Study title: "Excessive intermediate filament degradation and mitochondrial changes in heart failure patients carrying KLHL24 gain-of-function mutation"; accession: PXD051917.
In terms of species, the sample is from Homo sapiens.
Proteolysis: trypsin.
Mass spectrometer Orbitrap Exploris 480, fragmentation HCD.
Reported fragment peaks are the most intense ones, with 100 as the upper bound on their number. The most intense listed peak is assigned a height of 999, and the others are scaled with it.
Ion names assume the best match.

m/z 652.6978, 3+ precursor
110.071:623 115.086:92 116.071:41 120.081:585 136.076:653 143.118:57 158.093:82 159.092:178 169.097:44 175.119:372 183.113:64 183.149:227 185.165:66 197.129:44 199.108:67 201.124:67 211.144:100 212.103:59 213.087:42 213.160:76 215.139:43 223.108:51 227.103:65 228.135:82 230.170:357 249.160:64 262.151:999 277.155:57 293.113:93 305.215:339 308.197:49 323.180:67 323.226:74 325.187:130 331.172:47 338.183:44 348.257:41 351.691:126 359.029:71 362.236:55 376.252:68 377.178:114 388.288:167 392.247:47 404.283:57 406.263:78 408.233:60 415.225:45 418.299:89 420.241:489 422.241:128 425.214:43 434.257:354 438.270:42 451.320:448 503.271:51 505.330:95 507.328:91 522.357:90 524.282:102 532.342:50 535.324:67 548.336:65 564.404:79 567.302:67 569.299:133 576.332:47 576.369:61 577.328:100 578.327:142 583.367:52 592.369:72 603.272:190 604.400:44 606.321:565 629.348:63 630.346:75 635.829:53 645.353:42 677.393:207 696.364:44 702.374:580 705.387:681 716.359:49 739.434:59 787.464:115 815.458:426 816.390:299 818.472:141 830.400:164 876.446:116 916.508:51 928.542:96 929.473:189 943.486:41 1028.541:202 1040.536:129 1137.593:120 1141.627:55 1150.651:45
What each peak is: 175.12: y1 +R; 338.18: y2 +Y; 425.21: y3 +S; 524.28: y4 +V; 816.39: y6 +YE; 929.47: y7 +L; 1028.54: y8 +V; 1141.63: y9 +I; 434.26: b1 +(tmtpro)-E; 645.35: b3 +PN; 702.37: b4 +G; 815.46: b5 +L; 928.54: b6 +I; 158.09: y1-NH3; 406.26: a1; 787.46: a5; 136.08: imm. Y; 305.22: intact tag
ID: (tmtpro)-EPNGLIVLYEVSYR (0.99)
Matched intensity: 27%
Backbone bonds with an ion: 11 of 13
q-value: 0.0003
Measured neutral mass: 1955.072 Da
Order taken from the database: P2-N3, Y9-E10